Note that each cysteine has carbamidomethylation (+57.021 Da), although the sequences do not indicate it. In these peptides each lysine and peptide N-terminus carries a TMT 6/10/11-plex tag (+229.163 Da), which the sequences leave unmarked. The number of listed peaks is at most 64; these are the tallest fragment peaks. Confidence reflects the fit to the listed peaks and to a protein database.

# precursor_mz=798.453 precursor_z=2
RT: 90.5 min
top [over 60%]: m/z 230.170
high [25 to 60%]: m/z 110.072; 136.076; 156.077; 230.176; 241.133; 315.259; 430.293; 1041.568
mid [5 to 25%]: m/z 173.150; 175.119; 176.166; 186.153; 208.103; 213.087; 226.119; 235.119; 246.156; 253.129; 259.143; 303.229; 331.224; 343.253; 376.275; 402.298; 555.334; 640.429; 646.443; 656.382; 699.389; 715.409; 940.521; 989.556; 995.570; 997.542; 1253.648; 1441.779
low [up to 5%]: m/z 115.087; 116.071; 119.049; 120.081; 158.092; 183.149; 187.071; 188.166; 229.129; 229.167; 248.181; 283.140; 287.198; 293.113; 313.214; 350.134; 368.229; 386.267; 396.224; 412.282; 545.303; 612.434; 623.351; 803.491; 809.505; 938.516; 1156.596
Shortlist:
* LPDTPQGLLGEAR, probability 99%
Molecular formula: C67[13C]4H119N18[15N]O22
Calculated monoisotopic mass: 1594.8882 Da
Explained intensity: 40%
Bonds covered: 9 of 12
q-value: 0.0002
Protein's organism: Homo sapiens
Order not fixed by the main ion series: P5-Q6, L9-E11
Peak labels: 158.092 [y1-NH3] | 175.119 [y1] | 229.129 [y2-NH3] | 230.170 [tag ion] | 246.156 [y2] | 283.140 [PQG internal] | 315.259 [a1] | 343.253 [b1] | 396.224 [PQGL internal] | 545.303 [y5] | 555.334 [b3] | 656.382 [b4] | 715.409 [y7] | 938.516 [b7] | 940.521 [y9] | 1041.568 [y10] | 1156.596 [y11] | 1253.648 [y12]

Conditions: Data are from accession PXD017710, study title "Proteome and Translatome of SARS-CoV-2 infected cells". Origin (species): Homo sapiens. The sample: run type: fraction series; material: cells; fraction: 4. Digestion of the proteins employed trypsin. Spectra were acquired by HCD fragmentation; the instrument was Q Exactive HF.